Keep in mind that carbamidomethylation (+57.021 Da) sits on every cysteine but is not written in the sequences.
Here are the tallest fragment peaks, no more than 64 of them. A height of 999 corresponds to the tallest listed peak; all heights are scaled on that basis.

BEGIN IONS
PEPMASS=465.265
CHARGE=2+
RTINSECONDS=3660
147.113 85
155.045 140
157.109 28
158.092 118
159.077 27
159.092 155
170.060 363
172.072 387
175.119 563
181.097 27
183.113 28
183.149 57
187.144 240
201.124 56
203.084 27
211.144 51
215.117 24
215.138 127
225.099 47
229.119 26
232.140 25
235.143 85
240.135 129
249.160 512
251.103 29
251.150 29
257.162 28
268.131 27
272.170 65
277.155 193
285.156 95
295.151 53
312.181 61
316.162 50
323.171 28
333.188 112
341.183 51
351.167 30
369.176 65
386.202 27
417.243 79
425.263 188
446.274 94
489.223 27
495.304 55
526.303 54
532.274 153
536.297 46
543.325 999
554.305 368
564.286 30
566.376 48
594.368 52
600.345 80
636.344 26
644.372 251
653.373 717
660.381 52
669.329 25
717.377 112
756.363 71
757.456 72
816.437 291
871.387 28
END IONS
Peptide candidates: {"LYVELHR": "90%"}
PTMs: none | Theoretical neutral mass: 928.5131 Da | Explained intensity: 40% | Cleavages seen: 6 of 6 | Observed mass: 928.515 Da
Fragment assignments: y1-H2O+ (157.109), y1-NH3+ (158.092), y1+ (175.119), a2+ (249.160), b2+ (277.155), y2-NH3+ (295.151), y2+ (312.181), y3+ (425.263), y4-H2O+ (536.297), y4+ (554.305), b5-H2O+ (600.345), y5-NH3+ (636.344), y5+ (653.373), y6+ (816.437)

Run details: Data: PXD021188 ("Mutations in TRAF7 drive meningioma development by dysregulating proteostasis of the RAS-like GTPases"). The sample is from Homo sapiens. Tryptic digests of meningeal cells; about 3 µg peptides on an Ultimate 3000 RSLCnano with in-house C18 column and 140 min gradient, coupled to a Q Exactive HF; data-dependent top-16 acquisition, positive mode, HCD. The protein sample was treated with trypsin for digestion. Analysis was carried out on Q Exactive HF.